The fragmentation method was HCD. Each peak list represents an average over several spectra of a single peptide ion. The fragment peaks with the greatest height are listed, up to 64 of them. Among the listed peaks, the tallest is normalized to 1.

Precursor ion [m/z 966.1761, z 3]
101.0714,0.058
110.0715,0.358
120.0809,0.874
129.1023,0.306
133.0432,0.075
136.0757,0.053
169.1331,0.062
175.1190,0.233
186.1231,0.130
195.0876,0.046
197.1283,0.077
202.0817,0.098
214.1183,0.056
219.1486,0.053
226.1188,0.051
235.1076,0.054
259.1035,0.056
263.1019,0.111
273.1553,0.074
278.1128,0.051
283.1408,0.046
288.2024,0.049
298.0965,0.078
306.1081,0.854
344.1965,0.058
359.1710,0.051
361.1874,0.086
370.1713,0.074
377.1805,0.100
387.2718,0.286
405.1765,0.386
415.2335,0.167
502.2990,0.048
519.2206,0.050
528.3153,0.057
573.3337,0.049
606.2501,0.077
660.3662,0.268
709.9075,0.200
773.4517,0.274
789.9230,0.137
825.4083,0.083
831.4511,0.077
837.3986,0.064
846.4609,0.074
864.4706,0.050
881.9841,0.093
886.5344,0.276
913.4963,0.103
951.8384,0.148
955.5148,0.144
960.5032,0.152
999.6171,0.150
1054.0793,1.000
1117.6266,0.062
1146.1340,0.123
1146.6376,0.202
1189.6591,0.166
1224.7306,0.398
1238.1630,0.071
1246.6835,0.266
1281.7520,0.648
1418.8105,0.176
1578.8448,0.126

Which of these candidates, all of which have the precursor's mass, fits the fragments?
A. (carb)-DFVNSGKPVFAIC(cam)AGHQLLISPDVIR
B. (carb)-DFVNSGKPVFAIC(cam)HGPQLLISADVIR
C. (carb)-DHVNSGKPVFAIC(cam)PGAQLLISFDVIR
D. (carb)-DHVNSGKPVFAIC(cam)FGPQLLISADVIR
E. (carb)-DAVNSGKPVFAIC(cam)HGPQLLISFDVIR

B: (carb)-DFVNSGKPVFAIC(cam)HGPQLLISADVIR. Per candidate, the matched b and y ions number 19 for A, 26 for B, 5 for C, 12 for D and 4 for E.

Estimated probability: 0.99
Labelled peaks: 120.0809: imm F; 306.1081: b2; 1281.7520: y12; 1224.7306: y11; 405.1765: b3; 110.0715: imm H; 387.2718: y3; 886.5344: y8; 773.4517: y7; 660.3662: y6; 1246.6835: y23^2+; 175.1190: y1; 1146.6376: y21^2+ 13C; 709.9075: y13^2+; 1418.8105: y13; 415.2335: int(PVFA); 1189.6591: y22^2+; 960.5032: precursor-NH3^3+; 999.6171: y9; 955.5148: y17^2+; 789.9230: y14^2+; 186.1231: int(GK); 1578.8448: y14; 1146.1340: y21^2+; 913.4963: y25^3+; 377.1805: a3; 202.0817: int(NS); 881.9841: y16^2+; 361.1874: int(FVN); 298.0965: int(C(cam)H); 831.4511: y23^3+; 606.2501: b5; 197.1283: int(PV); 133.0432: imm C(cam); 846.4609: y15^2+; 273.1553: int(SGK); 1238.1630: y23-NH3^2+; 1117.6266: y20^2+; 169.1331: int(PV-CO); 101.0714: imm Q; 344.1965: int(PVF); 528.3153: int(PVFAI); 259.1035: int(NSG); 214.1183: int(VN); 278.1128: a2; 226.1188: int(PQ); 864.4706: y24^3+; 519.2206: b4; 288.2024: y2; 573.3337: y5; 502.2990: y4; 195.0876: int(HG); 283.1408: int(GPQ)